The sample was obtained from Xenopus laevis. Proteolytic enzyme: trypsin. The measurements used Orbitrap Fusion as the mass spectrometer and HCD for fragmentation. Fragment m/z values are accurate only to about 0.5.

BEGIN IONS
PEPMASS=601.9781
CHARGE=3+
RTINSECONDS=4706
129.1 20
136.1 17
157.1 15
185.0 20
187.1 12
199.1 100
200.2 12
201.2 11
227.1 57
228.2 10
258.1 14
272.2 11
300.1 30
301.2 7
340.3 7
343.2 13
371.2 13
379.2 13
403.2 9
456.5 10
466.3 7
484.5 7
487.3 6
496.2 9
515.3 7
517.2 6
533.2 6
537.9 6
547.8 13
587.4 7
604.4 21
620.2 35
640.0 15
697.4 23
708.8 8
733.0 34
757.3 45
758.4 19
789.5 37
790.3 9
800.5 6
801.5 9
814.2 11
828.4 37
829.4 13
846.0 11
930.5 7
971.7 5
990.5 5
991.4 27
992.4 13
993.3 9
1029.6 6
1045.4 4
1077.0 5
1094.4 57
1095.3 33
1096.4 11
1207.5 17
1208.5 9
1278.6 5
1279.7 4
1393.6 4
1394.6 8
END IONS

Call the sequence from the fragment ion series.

With m/z 601.9781 and charge 3+, the precursor has a neutral mass of 1802.912 Da.

The y ladder begins at 19.018 (water plus a proton) and is read from the C-terminus:
y2 272.2: +253.2 = a gap that could be P + R
y4 533.2: +261.0 = a gap that could be F + N, or M(+15.99) + N
y5 620.2: +87.0 = S
y6 757.3: +137.1 = H
y7 828.4: +71.1 = A
y8 991.4: +163.0 = Y
y9 1094.4: +103.0 = C
y10 1207.5: +113.1 = L/I
y11 1278.6: +71.1 = A
y12 1393.6: +115.0 = D
Delta mass, final y ion to intact peptide (MH+): 410.3 = a gap (residues unknown)

The b series goes from the N-terminus, and its starting value is a proton (1.007):
b2 227.1: +226.1 = a gap that could be E + P, or L/I + L/I
b3 340.3: +113.2 = L/I

Across the two ladders, b 340.3 to the complement of y 1393.6: 71.0 = A

The steps fix <gap 226.1>LADALCYAHS<gap 261.0><gap 253.2>, where a mass stands for residues that they leave open. L = Leu or Ile.

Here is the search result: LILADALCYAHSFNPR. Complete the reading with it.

LI accounts for the 226.1 gap (calc. 226.168).
FN accounts for the 261.0 gap (calc. 261.111).
PR accounts for the 253.2 gap (calc. 253.154).
Total: 1802.914 Da calculated, 1802.912 Da from the precursor.

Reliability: firm
Peak labels: 136.1 = imm. Y | 157.1 = y1-H2O | 199.1 = a2 | 227.1 = b2 | 272.2 = y2 | 340.3 = b3 | 379.2 = y6 2+ | 403.2 = y10 3+ | 487.3 = y8-H2O 2+ | 496.2 = y8 2+ | 533.2 = y4 | 547.8 = y9 2+ | 604.4 = y10 2+ | 620.2 = y5 | 640.0 = y11 2+ | 697.4 = y12 2+ | 733.0 = y13 2+ | 757.3 = y6 | 758.4 = y6 iso1 | 789.5 = y14 2+ | 828.4 = y7 | 829.4 = y7 iso1 | 846.0 = y15 2+ | 991.4 = y8 | 992.4 = y8 iso1 | 1029.6 = b10-H2O | 1094.4 = y9 | 1095.3 = y9 iso1 | 1207.5 = y10 | 1208.5 = y10 iso1 | 1278.6 = y11 | 1279.7 = y11 iso1 | 1393.6 = y12